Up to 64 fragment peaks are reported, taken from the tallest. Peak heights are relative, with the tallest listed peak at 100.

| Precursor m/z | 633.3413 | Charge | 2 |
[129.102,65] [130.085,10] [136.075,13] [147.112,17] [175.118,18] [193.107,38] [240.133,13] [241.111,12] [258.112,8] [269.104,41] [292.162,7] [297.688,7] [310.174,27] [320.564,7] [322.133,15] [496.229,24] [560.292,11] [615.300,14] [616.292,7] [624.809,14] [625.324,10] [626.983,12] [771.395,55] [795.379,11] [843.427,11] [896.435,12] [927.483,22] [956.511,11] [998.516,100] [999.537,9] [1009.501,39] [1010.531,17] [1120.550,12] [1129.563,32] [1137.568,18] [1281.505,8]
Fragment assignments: 129.102 -> y1-H2O | 130.085 -> y1-NH3 | 136.075 -> imm(Y) | 147.112 -> y1 | 240.133 -> b2-NH3 | 292.162 -> y2-H2O | 310.174 -> y2 | 560.292 -> b10²⁺ | 795.379 -> y7 | 843.427 -> b8 | 896.435 -> y8 | 956.511 -> b9 | 1009.501 -> y9 | 1120.550 -> y10-NH3 | 1137.568 -> y10
What it could be:
  KQLTDADALYK [99%]
Molecular formula: C56H92N14O19
Precursor mass error: +1.4 ppm
Explained intensity: 37%
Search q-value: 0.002
Measured neutral mass: 1264.668 Da
Order not fixed by the main ion series: D5-A8

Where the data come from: The sample was digested using trypsin. Which instrument and fragmentation? Orbitrap Exploris 480 and HCD.